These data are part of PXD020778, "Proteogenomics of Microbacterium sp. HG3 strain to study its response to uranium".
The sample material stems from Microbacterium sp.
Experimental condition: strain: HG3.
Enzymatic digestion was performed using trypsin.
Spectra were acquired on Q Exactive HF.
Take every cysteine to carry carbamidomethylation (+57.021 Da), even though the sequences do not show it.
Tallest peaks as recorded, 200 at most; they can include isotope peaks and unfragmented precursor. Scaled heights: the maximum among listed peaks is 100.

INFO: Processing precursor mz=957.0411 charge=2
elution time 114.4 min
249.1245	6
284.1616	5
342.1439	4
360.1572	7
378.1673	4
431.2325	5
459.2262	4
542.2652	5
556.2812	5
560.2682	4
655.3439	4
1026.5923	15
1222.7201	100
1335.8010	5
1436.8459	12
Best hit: EFTVTLPVPAAEVVTALR
Probability correct: 0.90
Next best: none close
Formula: C88H145N21O26; Calculated monoisotopic mass: 1912.0670 Da; Mass error: +0.4 ppm; Bond coverage: 5 of 17; Observed mass: 1912.068 Da; Order not shown by the fragments: E1-T3, P7-V8, P9-R18
Fragment annotation: 249.1245: a2; 360.1572: b3-H2O; 378.1673: b3; 459.2262: b4-H2O; 560.2682: b5-H2O; 1026.5923: y10; 1222.7201: y12; 1335.8010: y13; 1436.8459: y14